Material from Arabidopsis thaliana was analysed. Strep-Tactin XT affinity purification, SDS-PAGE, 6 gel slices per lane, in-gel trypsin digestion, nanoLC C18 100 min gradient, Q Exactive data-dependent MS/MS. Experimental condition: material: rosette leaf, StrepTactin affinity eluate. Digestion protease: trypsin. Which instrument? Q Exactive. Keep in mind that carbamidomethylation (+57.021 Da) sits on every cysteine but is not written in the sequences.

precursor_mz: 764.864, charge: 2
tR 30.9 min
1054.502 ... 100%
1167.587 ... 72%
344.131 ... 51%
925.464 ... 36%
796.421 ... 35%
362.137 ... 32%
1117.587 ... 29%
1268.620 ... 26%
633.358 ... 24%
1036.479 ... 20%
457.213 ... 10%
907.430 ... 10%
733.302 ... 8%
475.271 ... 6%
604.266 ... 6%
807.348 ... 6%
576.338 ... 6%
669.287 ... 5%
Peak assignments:
ion	m/z
y5+	576.338
y6+	633.358
y7+	796.421
y8+	925.464
y9+	1054.502
y10+	1167.587
y11+	1268.620
b3+	362.137
b5+	604.266
b6+	733.302
y9-H2O+	1036.479
b3-H2O+	344.131
b4-H2O+	457.213
Leading candidate: M(diox)PTLEEYGTNLTK [85%] or anything else [15%]
Elemental formula: C65H105N15O25S
Monoisotopic mass: 1527.7127 Da
Explained intensity: 88%
Bonds covered: 7 of 12
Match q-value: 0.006